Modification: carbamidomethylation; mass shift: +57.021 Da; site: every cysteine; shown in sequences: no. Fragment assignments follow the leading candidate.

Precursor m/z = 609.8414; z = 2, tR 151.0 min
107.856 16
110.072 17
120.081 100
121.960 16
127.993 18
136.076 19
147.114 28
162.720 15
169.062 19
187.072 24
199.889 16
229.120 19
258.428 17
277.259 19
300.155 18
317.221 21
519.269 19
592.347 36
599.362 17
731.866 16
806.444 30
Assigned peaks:
mz,ion
120.081,imm. F
592.347,y5
806.444,y7
147.114,y1
187.072,b2
317.221,y3
169.062,b2-H2O
229.120,internal-LD
300.155,b3
Top candidate: EGLLDVFQAVK - confident
Mods: none
Calculated mass: 1217.6656 Da
Precursor mass error: +2.2 ppm
Intensity explained: 59%
Bond coverage: 6 of 10
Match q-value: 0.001
From protein: Receptor-type tyrosine-protein phosphatase epsilon (PTPRE, P23469)
Residues: 653-663
Neutral mass: 1217.668 Da
Specificity: one end was not made by the enzyme
Order taken from the database: E1-G2, D5-V6, F7-Q8, A9-V10

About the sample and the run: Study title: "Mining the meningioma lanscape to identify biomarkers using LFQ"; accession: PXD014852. Source species: Homo sapiens. Sample conditions: material: brain tumor tissue; clinical group: meningioma. Cleavage enzyme: trypsin. Fragmentation: HCD; instrument: Q Exactive.